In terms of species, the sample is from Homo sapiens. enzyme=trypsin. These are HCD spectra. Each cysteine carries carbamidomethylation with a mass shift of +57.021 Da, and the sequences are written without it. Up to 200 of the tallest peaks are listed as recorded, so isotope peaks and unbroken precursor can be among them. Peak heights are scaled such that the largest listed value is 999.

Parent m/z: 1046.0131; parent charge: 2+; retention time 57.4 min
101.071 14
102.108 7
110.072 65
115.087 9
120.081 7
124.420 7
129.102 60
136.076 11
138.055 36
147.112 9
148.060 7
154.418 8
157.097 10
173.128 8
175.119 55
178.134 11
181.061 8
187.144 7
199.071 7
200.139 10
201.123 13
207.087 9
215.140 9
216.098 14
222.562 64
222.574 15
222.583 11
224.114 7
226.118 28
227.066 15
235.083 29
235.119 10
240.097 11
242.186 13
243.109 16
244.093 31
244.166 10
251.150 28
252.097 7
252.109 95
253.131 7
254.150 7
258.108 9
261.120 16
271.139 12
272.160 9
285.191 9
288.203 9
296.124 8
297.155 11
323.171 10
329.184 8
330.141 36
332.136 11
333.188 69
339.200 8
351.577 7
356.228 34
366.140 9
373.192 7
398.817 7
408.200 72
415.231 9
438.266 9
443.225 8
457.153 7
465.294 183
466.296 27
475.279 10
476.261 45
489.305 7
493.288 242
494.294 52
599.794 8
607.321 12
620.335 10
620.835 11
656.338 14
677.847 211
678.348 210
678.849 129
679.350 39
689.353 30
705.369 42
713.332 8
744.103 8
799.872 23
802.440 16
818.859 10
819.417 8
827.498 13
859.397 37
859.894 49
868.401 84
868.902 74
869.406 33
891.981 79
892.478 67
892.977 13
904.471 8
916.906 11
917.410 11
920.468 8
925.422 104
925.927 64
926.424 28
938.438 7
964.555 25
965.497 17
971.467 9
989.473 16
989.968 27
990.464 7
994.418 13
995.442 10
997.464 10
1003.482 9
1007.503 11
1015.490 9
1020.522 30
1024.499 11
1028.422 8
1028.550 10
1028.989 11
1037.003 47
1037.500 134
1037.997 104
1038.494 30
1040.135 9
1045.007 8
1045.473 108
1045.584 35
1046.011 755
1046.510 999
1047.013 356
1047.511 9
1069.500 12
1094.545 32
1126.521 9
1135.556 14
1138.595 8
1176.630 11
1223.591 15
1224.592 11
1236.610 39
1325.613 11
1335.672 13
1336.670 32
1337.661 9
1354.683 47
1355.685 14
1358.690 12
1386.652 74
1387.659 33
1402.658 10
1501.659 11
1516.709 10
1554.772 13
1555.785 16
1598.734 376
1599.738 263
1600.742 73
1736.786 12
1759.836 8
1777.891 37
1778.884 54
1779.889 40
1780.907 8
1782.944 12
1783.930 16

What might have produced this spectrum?
LKNHPDYEEYINLEGTR
Assignment confidence: 99%
Close rivals: none

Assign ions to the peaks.
110.072 (imm. H), 136.076 (imm. Y), 175.119 (y(1)), 224.114 (internal NH-28), 235.119 (internal HP), 242.186 (b(2)), 252.109 (internal NH), 333.188 (y(3)), 339.200 (b(3)-17), 356.228 (b(3)), 465.294 (a(4)), 466.296 (a(4) iso1), 475.279 (b(4)-18), 476.261 (b(4)-17), 493.288 (b(4)), 494.294 (b(4) iso1), 689.353 (y(6)), 705.369 (b(6)), 799.872 (y(13)(2+)), 802.440 (y(7)), 859.397 (y(14)-18(2+)), 859.894 (y(14)-17(2+)), 868.401 (y(14)(2+)), 868.902 (y(14)(2+) iso1), 869.406 (y(14)(2+) iso2), 916.906 (y(15)-17(2+)), 917.410 (y(15)-17(2+) iso1), 925.422 (y(15)(2+)), 925.927 (y(15)(2+) iso1), 926.424 (y(15)(2+) iso2), 965.497 (y(8)), 989.473 (y(16)(2+)), 989.968 (y(16)(2+) iso1), 990.464 (y(16)(2+) iso2), 997.464 (b(8)), 1037.003 (prec-18(2+)), 1037.500 (prec-17(2+)), 1037.997 (prec-17(2+) iso1), 1038.494 (prec-17(2+) iso2), 1046.011 (prec(2+)), 1046.510 (prec(2+) iso1), 1047.013 (prec(2+) iso2), 1047.511 (prec(2+) iso3), 1094.545 (y(9)), 1126.521 (b(9)), 1223.591 (y(10)), 1224.592 (y(10) iso1), 1386.652 (y(11)), 1387.659 (y(11) iso1), 1402.658 (b(11)), 1516.709 (b(12)), 1598.734 (y(13)), 1599.738 (y(13) iso1), 1600.742 (y(13) iso2)

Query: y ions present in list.
y1, y3, y6, y7, y8, y9, y10, y11, y13, y14, y15 and y16.